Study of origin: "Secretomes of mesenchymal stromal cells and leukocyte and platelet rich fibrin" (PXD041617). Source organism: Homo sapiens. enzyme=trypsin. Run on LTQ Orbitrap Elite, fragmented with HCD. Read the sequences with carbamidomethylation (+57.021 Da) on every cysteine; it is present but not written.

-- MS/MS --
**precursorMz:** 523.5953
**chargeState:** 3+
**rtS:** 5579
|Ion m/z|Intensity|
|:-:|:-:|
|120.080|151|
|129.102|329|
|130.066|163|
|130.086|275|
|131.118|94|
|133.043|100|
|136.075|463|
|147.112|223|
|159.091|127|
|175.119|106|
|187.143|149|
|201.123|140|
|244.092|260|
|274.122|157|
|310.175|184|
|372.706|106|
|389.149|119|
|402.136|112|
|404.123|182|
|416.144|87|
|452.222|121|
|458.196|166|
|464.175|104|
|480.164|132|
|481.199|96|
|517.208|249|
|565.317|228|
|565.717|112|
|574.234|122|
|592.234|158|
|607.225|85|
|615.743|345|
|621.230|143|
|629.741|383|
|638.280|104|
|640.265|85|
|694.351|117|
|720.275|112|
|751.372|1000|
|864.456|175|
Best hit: NEGYQLLGEINYR
ID confidence: 99%
Competing matches: nothing close
Modified residues: none
Formula: C69H105N19O23
Mass error: +0.6 ppm
Share of listed intensity explained: 33%
Bond coverage: 8 of 12
Source protein: Complement factor H (CFH, P08603)
Location: 115-127
Organism: Homo sapiens
Termini: one end was not made by the enzyme
Peak identities:
- 751.372: y6
- 136.075: Imm-Y
- 244.092: b2
- 864.456: y7
- 592.234: b5
- 452.222: y3
- 694.351: y5
- 175.119: y1
- 464.175: b4